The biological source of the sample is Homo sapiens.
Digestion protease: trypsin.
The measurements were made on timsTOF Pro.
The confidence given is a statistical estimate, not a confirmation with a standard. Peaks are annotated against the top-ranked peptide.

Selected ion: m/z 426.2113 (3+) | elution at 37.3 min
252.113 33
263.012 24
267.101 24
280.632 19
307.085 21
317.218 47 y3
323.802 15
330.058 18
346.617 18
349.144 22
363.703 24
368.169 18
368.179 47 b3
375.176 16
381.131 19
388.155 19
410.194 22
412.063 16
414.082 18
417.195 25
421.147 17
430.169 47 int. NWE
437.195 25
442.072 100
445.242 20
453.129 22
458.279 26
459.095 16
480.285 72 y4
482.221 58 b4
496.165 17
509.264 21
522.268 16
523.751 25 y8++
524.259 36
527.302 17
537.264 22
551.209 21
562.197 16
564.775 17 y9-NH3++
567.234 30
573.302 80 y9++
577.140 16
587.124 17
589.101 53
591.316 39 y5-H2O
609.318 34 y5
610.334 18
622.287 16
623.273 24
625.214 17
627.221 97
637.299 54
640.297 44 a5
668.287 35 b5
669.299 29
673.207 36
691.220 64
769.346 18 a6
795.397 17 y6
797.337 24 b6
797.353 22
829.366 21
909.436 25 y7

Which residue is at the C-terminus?
Lysine [K].

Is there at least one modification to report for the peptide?
Negative.

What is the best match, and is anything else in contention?
MVHNWEYLGK 0.99